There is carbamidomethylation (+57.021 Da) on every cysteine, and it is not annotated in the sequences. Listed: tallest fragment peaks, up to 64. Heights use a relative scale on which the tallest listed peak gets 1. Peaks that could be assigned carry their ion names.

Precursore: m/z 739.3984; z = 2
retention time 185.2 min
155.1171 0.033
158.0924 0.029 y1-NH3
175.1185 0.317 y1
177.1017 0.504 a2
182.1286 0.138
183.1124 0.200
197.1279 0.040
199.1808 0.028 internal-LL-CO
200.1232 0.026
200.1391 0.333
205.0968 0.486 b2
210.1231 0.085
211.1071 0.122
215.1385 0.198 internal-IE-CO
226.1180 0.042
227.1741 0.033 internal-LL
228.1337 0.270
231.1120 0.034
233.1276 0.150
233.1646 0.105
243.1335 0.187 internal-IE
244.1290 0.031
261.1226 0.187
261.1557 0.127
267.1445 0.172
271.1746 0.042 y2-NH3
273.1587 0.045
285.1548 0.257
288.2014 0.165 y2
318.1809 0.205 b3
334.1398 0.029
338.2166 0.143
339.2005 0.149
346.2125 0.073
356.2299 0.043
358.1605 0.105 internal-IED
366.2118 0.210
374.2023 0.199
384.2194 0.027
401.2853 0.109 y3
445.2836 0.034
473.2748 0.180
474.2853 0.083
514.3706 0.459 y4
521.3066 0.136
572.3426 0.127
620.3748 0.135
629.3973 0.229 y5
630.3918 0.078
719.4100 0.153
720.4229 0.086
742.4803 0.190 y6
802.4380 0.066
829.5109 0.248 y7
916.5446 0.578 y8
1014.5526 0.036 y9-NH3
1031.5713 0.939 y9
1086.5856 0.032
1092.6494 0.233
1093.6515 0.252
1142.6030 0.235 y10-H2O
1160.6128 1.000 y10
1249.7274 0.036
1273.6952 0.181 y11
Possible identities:
* GFIEDSSLDLLLR, probability 0.99
PTMs: none; Chemical formula: C66H108N16O22; Theoretical neutral mass: 1476.7824 Da; Mass error: -0.1 ppm; Share of listed intensity explained: 57%; Cleavages seen: 11 of 12; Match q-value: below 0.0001; Protein: Porin D (oprD, P32722); Location: 35-47; Neutral mass: 1476.782 Da
Apparently also in the isolation window: QVGVPYIVVFLNK/2 at m/z 738.43, with b2 (228.1337) | y2 (261.1557) | b3 (285.1548) | y4 (521.3066) | y5 (620.3748) | y9 (1092.6494)

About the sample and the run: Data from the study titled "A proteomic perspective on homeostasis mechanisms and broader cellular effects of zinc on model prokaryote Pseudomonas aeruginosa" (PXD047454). The material is from Pseudomonas aeruginosa PAO1. Conditions of this sample: material: cells; medium: M9 minimal medium; time: 16 h (mid-log phase). Cleavage enzyme: trypsin. Acquisition instrument: Q Exactive.